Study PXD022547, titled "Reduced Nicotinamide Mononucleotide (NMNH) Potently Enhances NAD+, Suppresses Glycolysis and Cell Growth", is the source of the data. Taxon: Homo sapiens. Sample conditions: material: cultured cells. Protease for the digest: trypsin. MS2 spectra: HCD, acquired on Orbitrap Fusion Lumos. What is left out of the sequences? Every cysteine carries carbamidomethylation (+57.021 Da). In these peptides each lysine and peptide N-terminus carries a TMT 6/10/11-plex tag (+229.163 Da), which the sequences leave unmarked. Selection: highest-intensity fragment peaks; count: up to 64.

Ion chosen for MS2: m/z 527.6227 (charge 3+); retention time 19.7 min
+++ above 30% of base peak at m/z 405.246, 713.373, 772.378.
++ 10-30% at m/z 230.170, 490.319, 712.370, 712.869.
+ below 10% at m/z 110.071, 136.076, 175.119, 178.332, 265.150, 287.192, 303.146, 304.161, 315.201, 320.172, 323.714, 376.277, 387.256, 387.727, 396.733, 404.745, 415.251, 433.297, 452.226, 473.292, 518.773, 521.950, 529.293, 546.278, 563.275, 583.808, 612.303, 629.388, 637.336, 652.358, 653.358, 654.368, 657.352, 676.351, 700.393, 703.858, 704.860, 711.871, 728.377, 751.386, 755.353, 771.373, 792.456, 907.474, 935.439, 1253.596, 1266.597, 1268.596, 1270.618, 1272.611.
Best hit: GQNQDYRGGK
How sure: 0.99
PTMs: only the fixed ones; Chemical formula: C61[13C]8H111N19[15N]2O21; Theoretical neutral mass: 1579.8472 Da; Mass error: -0.6 ppm; Precursor neutral mass: 1579.846 Da
Annotation:
mz,ion
136.076,immonium Y
230.170,intact tag
287.192,b1
315.201,y4-NH3 2+
320.172,internal YR
323.714,y4 2+
376.277,y1
387.256,a2
396.733,y5-NH3 2+
405.246,y5 2+
415.251,b2
433.297,y2
473.292,y3-NH3
490.319,y3
521.950,prec-NH3 3+
529.293,b3
546.278,b7 2+
583.808,y8 2+
629.388,y4-NH3
657.352,b4
755.353,b5-NH3
772.378,b5
792.456,y5-NH3
935.439,b6